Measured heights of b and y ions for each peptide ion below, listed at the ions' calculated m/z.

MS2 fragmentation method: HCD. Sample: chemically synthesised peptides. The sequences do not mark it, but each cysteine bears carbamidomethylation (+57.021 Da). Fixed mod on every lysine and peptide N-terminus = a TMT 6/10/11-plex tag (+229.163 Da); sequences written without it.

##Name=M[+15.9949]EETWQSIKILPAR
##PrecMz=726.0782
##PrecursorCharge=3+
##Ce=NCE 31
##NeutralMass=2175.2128
peak_mz,Intensity (%),Annotation
175.119,100.0,y(1)
343.209,70.0,y(3)
377.206,10.0,b(1)
456.293,30.0,y(4)
463.821,20.0,y(6) 2+
520.363,20.0,y(7) 2+
563.879,30.0,y(8) 2+
569.377,20.0,y(5)
627.908,20.0,y(9) 2+
635.291,20.0,b(3)
720.948,30.0,y(10) 2+
736.339,30.0,b(4)
771.472,50.0,y(11) 2+
804.429,50.0,b(9) 2+
835.993,40.0,y(12) 2+
860.971,50.0,b(10) 2+
900.514,60.0,y(13) 2+
917.513,70.0,b(11) 2+
922.418,10.0,b(5)
926.635,20.0,y(6)
1001.558,50.0,b(13) 2+
1039.719,10.0,y(7)
1126.751,30.0,y(8)

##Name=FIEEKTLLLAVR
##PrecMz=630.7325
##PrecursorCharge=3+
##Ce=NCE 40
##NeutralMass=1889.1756
peak_mz,Intensity (%),Annotation
175.119,100.0,y(1)
274.187,7.0,y(2)
345.224,14.0,y(3)
377.239,43.0,b(1)
458.309,12.0,y(4)
490.323,22.0,b(2)
553.337,21.0,b(5) 2+
571.393,13.0,y(5)
571.895,12.0,y(8) 2+
603.860,48.0,b(6) 2+
619.365,24.0,b(3)
636.416,21.0,y(9) 2+
660.402,85.0,b(7) 2+
684.477,12.0,y(6)
700.937,16.0,y(10) 2+
716.944,95.0,b(8) 2+
748.408,15.0,b(4)
757.479,31.0,y(11) 2+
773.486,43.0,b(9) 2+
785.524,14.0,y(7)
809.005,24.0,b(10) 2+
858.539,21.0,b(11) 2+
1105.666,3.0,b(5)
1271.825,3.0,y(9)
1400.867,5.0,y(10)

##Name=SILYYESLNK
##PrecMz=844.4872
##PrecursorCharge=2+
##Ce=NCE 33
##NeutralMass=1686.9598
peak_mz,Intensity (%),Annotation
317.202,53.0,b(1)
376.276,54.0,y(1)
430.286,86.0,b(2)
490.319,37.0,y(2)
543.370,100.0,b(3)
603.403,23.0,y(3)
690.435,61.0,y(4)
706.434,71.0,b(4)
819.477,39.0,y(5)
869.497,26.0,b(5)
982.541,59.0,y(6)
998.540,36.0,b(6)
1085.572,21.0,b(7)
1145.604,53.0,y(7)
1258.688,47.0,y(8)
1371.772,16.0,y(9)

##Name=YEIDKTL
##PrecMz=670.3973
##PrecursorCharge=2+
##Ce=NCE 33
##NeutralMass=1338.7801
peak_mz,Intensity (%),Annotation
393.234,34.0,b(1)
522.276,43.0,b(2)
554.326,33.0,b(5) 2+
590.407,100.0,y(3)
604.850,44.0,b(6) 2+
635.360,19.0,b(3)
705.434,22.0,y(4)
750.387,89.0,b(4)
818.518,26.0,y(5)
947.561,28.0,y(6)

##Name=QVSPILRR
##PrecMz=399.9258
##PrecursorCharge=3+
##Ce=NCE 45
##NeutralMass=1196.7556
peak_mz,Intensity (%),Annotation
175.119,72.0,y(1)
327.724,4.0,y(5) 2+
358.229,100.0,b(1)
371.240,2.0,y(6) 2+
444.304,3.0,y(3)
457.297,29.0,b(2)
544.329,15.0,b(3)
557.388,1.0,y(4)
654.441,2.0,y(5)
741.473,2.0,y(6)